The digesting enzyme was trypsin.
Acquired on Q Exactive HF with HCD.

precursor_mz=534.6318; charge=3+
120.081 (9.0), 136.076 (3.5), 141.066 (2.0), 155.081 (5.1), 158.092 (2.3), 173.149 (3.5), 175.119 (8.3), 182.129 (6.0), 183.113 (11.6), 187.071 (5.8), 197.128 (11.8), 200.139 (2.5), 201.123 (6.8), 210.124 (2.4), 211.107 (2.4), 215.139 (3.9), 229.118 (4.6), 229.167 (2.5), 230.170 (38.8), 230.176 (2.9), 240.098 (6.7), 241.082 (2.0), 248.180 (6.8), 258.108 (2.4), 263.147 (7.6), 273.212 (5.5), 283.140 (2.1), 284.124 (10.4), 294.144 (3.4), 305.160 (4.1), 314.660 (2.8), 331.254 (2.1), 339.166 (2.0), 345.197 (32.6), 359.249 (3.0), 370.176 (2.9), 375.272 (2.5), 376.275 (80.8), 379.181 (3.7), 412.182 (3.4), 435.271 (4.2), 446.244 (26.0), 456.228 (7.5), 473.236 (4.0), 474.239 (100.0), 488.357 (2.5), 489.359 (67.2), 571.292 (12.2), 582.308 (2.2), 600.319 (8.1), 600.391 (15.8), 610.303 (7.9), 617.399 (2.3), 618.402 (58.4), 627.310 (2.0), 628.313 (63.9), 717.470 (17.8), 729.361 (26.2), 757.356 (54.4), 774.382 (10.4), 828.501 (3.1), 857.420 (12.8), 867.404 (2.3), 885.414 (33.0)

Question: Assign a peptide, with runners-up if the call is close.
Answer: (+229.16)-DEPGEQVELK(+229.16)
Match confidence: 99%

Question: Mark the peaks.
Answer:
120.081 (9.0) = ?, 136.076 (3.5) = ?, 141.066 (2.0) = ?, 155.081 (5.1) = int(PG), 158.092 (2.3) = ?, 173.149 (3.5) = ?, 175.119 (8.3) = ?, 182.129 (6.0) = ?, 183.113 (11.6) = ?, 187.071 (5.8) = int(GE), 197.128 (11.8) = ?, 200.139 (2.5) = ?, 201.123 (6.8) = int(VE-28), 210.124 (2.4) = ?, 211.107 (2.4) = int(VE-18), 215.139 (3.9) = ?, 229.118 (4.6) = int(VE), 229.167 (2.5) = ?, 230.170 (38.8) = cleaved tag, 230.176 (2.9) = ?, 240.098 (6.7) = int(EQ-18), 241.082 (2.0) = ?, 248.180 (6.8) = ?, 258.108 (2.4) = int(EQ), 263.147 (7.6) = ?, 273.212 (5.5) = ?, 283.140 (2.1) = ?, 284.124 (10.4) = int(EPG), 294.144 (3.4) = ?, 305.160 (4.1) = ?, 314.660 (2.8) = ?, 331.254 (2.1) = ?, 339.166 (2.0) = ?, 345.197 (32.6) = b_1, 359.249 (3.0) = y_1-17, 370.176 (2.9) = ?, 375.272 (2.5) = ?, 376.275 (80.8) = y_1, 379.181 (3.7) = ?, 412.182 (3.4) = int(PGEQ), 435.271 (4.2) = ?, 446.244 (26.0) = a_2, 456.228 (7.5) = b_2-18, 473.236 (4.0) = ?, 474.239 (100.0) = b_2, 488.357 (2.5) = ?, 489.359 (67.2) = y_2, 571.292 (12.2) = b_3, 582.308 (2.2) = ?, 600.319 (8.1) = a_4, 600.391 (15.8) = y_3-18, 610.303 (7.9) = b_4-18, 617.399 (2.3) = ?, 618.402 (58.4) = y_3, 627.310 (2.0) = ?, 628.313 (63.9) = b_4, 717.470 (17.8) = y_4, 729.361 (26.2) = a_5, 757.356 (54.4) = b_5, 774.382 (10.4) = ?, 828.501 (3.1) = y_5-17, 857.420 (12.8) = a_6, 867.404 (2.3) = b_6-18, 885.414 (33.0) = b_6

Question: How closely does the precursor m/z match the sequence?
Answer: The expected m/z is 534.6311, making the error +1.4 ppm.

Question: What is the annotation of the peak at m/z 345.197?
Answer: m/z 345.197 is due to b_1, that is, the first residue (D), charge 1+.